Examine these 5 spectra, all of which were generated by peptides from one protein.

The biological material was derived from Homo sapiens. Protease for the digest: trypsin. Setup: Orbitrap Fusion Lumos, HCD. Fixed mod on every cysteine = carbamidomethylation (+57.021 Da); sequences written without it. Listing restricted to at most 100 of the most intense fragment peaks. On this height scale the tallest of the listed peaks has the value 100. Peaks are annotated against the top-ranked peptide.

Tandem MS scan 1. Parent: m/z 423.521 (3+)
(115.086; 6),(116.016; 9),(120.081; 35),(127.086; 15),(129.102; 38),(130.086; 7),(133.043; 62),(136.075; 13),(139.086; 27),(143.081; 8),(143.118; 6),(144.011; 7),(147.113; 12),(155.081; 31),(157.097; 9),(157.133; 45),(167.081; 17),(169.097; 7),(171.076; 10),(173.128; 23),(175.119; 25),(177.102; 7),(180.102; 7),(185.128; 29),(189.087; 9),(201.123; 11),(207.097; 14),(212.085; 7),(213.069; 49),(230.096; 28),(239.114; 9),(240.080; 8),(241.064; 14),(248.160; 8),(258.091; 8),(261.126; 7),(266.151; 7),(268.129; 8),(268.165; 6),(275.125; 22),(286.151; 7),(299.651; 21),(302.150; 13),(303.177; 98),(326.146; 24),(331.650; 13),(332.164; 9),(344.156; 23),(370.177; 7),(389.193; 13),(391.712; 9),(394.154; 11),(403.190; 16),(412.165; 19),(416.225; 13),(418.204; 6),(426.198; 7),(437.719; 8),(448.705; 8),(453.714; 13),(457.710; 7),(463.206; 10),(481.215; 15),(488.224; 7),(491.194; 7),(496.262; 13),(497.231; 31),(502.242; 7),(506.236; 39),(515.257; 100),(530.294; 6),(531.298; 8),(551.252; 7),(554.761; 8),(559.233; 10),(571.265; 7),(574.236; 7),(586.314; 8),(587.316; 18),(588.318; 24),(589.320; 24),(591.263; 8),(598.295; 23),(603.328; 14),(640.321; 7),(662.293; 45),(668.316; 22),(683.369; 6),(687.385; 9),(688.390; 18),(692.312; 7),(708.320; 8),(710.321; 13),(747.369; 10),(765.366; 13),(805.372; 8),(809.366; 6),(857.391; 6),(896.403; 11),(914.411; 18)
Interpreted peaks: imm. F 120.081, a1 133.043, y2-H2O 189.087, y2 207.097, a2 230.096, b2-H2O 240.080, b2 258.091, int PGF 302.150, y3-H2O 326.146, y3 344.156, y10+++ 370.177, b4-H2O 394.154, b4 412.165, y8-H2O++ 448.705, y8++ 457.710, b8++ 463.206, y4 481.215, y9-H2O++ 497.231, y9++ 506.236, y10++ 554.761, b5 559.233, y5-H2O 591.263, int PGFTQH 668.316, y6-H2O 692.312, y6 710.321, y7 857.391, y8-H2O 896.403, y8 914.411
Best candidate: CPPGFTQHHTS
Probability correct: 0.99

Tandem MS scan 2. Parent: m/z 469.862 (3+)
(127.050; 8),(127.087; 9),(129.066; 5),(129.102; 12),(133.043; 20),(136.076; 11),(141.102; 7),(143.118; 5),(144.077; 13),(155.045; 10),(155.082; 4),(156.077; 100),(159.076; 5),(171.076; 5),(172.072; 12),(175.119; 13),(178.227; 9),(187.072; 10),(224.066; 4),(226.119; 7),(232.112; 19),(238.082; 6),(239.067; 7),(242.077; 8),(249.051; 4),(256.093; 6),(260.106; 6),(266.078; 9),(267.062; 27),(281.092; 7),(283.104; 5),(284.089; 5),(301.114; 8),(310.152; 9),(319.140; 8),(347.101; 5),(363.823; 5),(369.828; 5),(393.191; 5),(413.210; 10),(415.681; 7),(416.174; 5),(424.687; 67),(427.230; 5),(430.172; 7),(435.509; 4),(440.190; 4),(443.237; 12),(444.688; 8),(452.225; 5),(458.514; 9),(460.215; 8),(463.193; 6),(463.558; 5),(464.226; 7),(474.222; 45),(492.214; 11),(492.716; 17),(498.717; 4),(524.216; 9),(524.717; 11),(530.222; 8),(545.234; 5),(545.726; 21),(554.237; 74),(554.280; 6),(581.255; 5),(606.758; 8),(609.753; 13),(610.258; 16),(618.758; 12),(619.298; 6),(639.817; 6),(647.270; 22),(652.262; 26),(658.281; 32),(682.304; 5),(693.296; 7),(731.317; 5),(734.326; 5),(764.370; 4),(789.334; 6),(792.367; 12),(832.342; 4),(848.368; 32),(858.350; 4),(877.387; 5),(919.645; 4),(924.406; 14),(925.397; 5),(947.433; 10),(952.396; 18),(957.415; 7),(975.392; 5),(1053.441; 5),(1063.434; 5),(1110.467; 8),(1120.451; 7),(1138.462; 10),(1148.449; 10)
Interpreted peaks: imm. C(cam) 133.043, imm. Y 136.076, a2 144.077, b2-NH3 155.045, y1 156.077, int GE-CO 159.076, b2 172.072, int GE 187.072, int CV-CO 232.112, int CV 260.106, b3-H2O 283.104, b3-NH3 284.089, b3 301.114, y5++ 310.152, y2 319.140, int GEC 347.101, y9+++ 369.828, y7-H2O++ 415.681, y7-NH3++ 416.174, y7++ 424.687, y4 463.193, int RGSY 464.226, y8++ 474.222, y9-H2O++ 545.234, y9-NH3++ 545.726, y9++ 554.237, y10-H2O++ 609.753, y10-H2O++ isotope 610.258, y10++ 618.758, y5 619.298, y11++ 647.270, y6 734.326, y7 848.368, y8 947.433
Best candidate: NGECVNDRGSYH
Probability correct: 0.99

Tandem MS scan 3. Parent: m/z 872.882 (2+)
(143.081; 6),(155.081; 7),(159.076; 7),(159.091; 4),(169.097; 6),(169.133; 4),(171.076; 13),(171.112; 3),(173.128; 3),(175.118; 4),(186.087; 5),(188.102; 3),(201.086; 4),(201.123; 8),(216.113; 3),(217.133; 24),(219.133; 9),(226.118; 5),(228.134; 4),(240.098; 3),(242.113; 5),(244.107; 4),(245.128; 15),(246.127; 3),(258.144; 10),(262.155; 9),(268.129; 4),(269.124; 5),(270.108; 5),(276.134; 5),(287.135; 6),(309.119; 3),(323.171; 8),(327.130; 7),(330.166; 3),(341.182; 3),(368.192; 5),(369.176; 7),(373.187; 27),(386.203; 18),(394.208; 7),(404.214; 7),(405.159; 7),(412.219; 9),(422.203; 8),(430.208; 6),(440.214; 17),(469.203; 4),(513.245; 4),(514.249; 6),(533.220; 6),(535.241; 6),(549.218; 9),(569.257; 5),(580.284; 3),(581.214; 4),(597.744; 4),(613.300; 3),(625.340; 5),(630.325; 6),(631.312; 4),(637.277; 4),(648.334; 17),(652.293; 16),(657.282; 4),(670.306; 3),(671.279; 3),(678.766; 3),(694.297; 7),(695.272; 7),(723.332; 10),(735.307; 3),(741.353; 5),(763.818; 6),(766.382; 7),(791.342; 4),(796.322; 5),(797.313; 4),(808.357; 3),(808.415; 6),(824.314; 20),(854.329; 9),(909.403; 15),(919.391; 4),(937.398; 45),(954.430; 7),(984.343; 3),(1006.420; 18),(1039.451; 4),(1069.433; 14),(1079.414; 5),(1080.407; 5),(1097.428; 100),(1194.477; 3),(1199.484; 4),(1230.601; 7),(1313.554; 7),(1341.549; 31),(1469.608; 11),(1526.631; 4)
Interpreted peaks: int GP 155.081, int GT 159.076, imm. W 159.091, int QG 186.087, y2-H2O 201.123, a2 216.113, int PF-CO 217.133, y2 219.133, b2 244.107, int PF 245.128, y3-H2O 258.144, int QGT-H2O 269.124, int FQ 276.134, int QGT 287.135, int PFQ 373.187, y4-H2O 386.203, y4 404.214, int CPF 405.159, int PFQG 430.208, b8++ 469.203, int CPFQ 533.220, b5 535.241, b9++ 549.218, b10++ 597.744, y6-H2O 630.325, y6-NH3 631.312, int PHCEI 637.277, y6 648.334, b11++ 671.279, b6 695.272, b12++ 735.307, b13++ 763.818, y7-NH3 791.342, a7 796.322, b7 824.314, a8 909.403, b8-H2O 919.391, b8 937.398, a9 1069.433, b9-H2O 1079.414, b9 1097.428, b10 1194.477, a11 1313.554, b11 1341.549, b12 1469.608, b13 1526.631
Best candidate: GWGPHCEICPFQGTV
Probability correct: 0.99

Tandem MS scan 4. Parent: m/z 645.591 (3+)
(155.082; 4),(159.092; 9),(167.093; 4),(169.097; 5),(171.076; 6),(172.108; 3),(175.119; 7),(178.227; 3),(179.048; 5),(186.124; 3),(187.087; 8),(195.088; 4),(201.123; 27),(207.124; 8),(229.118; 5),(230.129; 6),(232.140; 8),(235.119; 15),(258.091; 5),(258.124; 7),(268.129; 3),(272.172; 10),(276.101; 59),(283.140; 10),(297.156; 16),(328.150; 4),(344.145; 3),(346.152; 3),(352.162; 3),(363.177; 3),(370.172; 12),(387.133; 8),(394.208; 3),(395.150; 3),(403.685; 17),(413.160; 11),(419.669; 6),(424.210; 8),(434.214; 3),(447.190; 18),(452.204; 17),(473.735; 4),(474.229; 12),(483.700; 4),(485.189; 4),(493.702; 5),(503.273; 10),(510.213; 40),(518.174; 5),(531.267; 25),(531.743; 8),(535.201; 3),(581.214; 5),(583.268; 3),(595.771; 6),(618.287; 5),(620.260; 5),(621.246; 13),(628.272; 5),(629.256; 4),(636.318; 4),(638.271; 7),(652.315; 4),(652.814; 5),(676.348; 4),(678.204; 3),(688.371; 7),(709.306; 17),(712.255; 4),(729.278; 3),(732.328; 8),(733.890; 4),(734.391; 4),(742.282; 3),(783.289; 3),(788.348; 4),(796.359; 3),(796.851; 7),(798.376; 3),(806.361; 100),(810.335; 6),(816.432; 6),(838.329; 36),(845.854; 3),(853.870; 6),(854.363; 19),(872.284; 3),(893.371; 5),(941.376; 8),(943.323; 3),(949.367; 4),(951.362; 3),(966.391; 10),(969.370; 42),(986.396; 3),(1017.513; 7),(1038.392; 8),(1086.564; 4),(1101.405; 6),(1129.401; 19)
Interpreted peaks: imm. W 159.092, int GH-CO 167.093, int PA 169.097, y1 179.048, int GH 195.088, int HP-CO 207.124, a2 230.129, int HP 235.119, y2-H2O 258.091, b2 258.124, y2 276.101, int PAQ 297.156, int QPH 363.177, int PCE 387.133, int PAQP 394.208, y3-H2O 395.150, y7++ 403.685, y3 413.160, b7++ 419.669, a4 424.210, int AQPH 434.214, b4 452.204, y8++ 483.700, b8++ 485.189, y4 510.213, int PCEM 518.174, int PAQPH 531.267, y5-NH3 621.246, y5 638.271, int PCEMC 678.204, y6 709.306, y12++ 742.282, y7 806.361, a7 810.335, b7 838.329, a8 941.376, y8-NH3 949.367, b8-H2O 951.362, y8 966.391, b8 969.370, a9 1101.405, b9 1129.401
Best candidate: AWGHPCEMCPAQPHPC
Probability correct: 0.99

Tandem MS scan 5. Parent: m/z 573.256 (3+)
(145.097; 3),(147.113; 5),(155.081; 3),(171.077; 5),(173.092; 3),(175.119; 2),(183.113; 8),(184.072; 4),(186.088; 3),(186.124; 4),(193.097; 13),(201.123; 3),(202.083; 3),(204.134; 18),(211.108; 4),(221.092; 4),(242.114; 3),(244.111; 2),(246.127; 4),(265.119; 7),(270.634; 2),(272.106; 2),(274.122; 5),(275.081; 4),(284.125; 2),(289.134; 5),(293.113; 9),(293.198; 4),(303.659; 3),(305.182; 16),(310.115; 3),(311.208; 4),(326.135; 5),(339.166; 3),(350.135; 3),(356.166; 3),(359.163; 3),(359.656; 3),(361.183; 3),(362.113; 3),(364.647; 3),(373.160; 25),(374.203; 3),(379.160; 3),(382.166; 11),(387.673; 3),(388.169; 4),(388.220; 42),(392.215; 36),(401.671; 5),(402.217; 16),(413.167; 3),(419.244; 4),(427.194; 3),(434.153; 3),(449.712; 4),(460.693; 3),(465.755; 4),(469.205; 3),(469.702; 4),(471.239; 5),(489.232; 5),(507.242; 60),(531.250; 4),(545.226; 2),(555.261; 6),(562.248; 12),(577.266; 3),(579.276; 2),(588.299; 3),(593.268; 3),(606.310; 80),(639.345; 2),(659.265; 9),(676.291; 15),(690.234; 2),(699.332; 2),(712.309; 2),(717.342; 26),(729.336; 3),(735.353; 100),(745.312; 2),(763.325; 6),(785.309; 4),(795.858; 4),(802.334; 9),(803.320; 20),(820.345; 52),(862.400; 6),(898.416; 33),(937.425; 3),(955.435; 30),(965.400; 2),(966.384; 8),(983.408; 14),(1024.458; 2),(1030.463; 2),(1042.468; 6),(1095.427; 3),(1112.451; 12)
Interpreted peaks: y1 147.113, int NS-H2O 184.072, y2-H2O 186.124, b3-NH3++ 193.097, int NS 202.083, y2 204.134, int GY 221.092, int CI-CO 246.127, int YE-CO 265.119, b2-NH3 272.106, int CI 274.122, int CN 275.081, b2 289.134, int YE 293.113, y6++ 303.659, y3 305.182, int GYE 350.135, int CNS 362.113, b6-H2O++ 373.160, y4-H2O 374.203, b6++ 382.166, y4 392.215, b7-H2O++ 401.671, b3 402.217, int CIC 434.153, y8++ 449.712, y5-H2O 489.232, y5 507.242, b4-NH3 545.226, b4 562.248, y6-H2O 588.299, y6 606.310, b5-NH3 659.265, b5 676.291, y7-H2O 717.342, y7 735.353, b6-H2O 745.312, b6 763.325, b7-H2O 802.334, b7-NH3 803.320, b7 820.345, y8 898.416, y9-H2O 937.425, y9 955.435, b8-H2O 965.400, b8-NH3 966.384, b8 983.408, y10-H2O 1024.458, y10 1042.468, b9-NH3 1095.427, b9 1112.451
Best candidate: KCICNSGYEVDSTGK
Probability correct: 0.99

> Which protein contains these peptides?
Fibrillin-1 (FBN1, P35555).